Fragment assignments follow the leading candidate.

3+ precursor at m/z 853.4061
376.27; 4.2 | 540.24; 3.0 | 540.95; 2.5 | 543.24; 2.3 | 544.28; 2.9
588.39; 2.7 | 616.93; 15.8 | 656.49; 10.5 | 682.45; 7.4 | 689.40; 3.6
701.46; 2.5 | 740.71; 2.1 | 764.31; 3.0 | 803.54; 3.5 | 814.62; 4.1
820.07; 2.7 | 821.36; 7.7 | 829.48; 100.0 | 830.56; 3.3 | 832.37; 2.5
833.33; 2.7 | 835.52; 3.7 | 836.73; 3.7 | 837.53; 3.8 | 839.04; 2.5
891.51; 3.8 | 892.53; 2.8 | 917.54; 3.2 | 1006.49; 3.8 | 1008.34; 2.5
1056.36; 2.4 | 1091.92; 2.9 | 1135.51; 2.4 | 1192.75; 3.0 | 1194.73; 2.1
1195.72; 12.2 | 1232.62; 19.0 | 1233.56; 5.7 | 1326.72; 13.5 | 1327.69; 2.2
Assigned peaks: 588.39 = y4; 689.40 = y5; 891.51 = y7; 1006.49 = y8; 1135.51 = y9; 1232.62 = y10; 616.93 = y10^2; 682.45 = y11^2; 821.36 = y13^2; 656.49 = b4; 803.54 = b5; 917.54 = b6; 1195.72 = b8; 1326.72 = b9; 1192.75 = b18^2; 1233.56 = y10 13C; 1327.69 = b9 13C
Hits:
1. [+229.1629]-VN[+0.9840]IVFNYDMPEDSDTYLHR (prob. 90%)
Mods: a TMT 6/10/11-plex tag on the N-terminus and deamidation on N2
Cleavages seen: 11 of 18
From protein: ATP-dependent RNA helicase DDX39A (DDX39A, O00148)
Protein positions: 355-373
Species: Homo sapiens

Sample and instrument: The sample was sourced from Homo sapiens. Conditions of this sample: run type: fraction series; strain: Jurkat; material: cells; health: T-cell acute lymphoblastic leukemia cell line; time: 4 hours; tmt channels: vehicle (DMSO) x3, ALV1 1 µM, ALV2 1 µM; fraction: 22. Protein digestion was performed with trypsin. Fragmentation by CID; spectra measured on Orbitrap Fusion Lumos. Fragment m/z values are accurate only to about 0.5.